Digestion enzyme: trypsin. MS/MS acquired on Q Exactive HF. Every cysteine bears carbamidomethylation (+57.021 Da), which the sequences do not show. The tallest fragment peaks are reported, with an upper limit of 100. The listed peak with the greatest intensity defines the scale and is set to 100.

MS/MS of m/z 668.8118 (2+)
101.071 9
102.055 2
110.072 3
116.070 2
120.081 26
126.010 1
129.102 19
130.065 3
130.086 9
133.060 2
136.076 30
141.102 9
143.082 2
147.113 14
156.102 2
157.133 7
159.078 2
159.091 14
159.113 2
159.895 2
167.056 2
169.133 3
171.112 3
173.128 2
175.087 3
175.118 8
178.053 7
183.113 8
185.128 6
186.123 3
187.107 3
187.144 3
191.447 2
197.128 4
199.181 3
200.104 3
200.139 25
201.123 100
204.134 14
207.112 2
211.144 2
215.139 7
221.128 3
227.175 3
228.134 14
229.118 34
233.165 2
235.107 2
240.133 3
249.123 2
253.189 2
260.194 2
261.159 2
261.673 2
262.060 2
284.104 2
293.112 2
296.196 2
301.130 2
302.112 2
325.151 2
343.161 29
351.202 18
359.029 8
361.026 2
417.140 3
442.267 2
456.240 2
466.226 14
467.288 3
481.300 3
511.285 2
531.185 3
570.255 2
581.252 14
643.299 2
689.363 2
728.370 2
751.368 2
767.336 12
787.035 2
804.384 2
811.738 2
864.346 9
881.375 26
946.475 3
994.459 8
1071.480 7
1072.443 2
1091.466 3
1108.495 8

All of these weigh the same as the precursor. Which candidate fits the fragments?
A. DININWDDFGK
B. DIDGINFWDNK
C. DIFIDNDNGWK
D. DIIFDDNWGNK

Pick A, DININWDDFGK. Ion types: b and y; matched: 12 for A, 4 for B, 3 for C and 4 for D.

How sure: 99%
Peak labels: 201.123 = a2+, 229.118 = b2+, 343.161 = b3+, 120.081 = immonium F, 881.375 = y7+, 200.139 = int IN-CO, 129.102 = y1-H2O+, 351.202 = y3+, 228.134 = int IN, 581.252 = y5+, 466.226 = y4+, 204.134 = y2+, 147.113 = y1+, 159.091 = immonium W, 767.336 = y6+, 130.086 = y1-NH3+, 864.346 = y7-NH3+, 1108.495 = y9+, 994.459 = y8+, 531.185 = int NWDD, 1091.466 = y9-NH3+, 417.140 = int WDD, 187.107 = y2-NH3+, 186.123 = y2-H2O+, 325.151 = b3-H2O+, 301.130 = int NW, 302.112 = int WD, 456.240 = b4+